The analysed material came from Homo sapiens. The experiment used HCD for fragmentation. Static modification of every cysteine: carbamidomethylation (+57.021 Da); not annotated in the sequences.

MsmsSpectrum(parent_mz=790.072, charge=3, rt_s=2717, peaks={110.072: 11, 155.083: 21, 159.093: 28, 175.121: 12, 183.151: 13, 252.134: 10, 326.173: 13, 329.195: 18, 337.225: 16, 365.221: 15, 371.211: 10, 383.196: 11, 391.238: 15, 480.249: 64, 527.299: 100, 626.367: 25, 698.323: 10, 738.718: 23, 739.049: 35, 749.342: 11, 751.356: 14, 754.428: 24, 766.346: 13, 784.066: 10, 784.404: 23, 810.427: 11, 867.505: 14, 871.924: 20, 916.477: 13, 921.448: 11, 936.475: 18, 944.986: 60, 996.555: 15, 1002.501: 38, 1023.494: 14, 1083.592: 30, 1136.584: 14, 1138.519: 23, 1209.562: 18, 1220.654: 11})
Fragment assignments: y5 = 527.299; b5 = 480.249; y18^2 = 944.986; y19^2 = 1002.501; y21^3+i = 739.049; y10 = 1083.592; y6 = 626.367; y7 = 754.428; precursor-NH3^3 = 784.404; y21^3 = 738.718; b2 = 155.083; b17^2 = 871.924; y3 = 329.195; y18-NH3^2 = 936.475; a4 = 337.225; b4 = 365.221; y9 = 996.555; b15^2 = 751.356; y8 = 867.505; internal PLD = 326.173; y17^2 = 916.477; y1 = 175.121; internal GPLD = 383.196; immonium H = 110.072; y15^2 = 810.427; y11 = 1220.654; precursor-H2O^3 = 784.066; b3 = 252.134
Candidate sequences: {"PGPLDGPDLQASHSELQVPTPGR": "99%"}
Modifications: none | Elemental formula: C102H162N30O35 | Calculated mass: 2367.1819 Da | Bond coverage: 15 of 22 | Source protein: Protein VAC14 homolog (VAC14, Q08AM6) | Order not shown by the fragments: P1-G2, P7-D8, L9-S12, P19-T20, P21-G22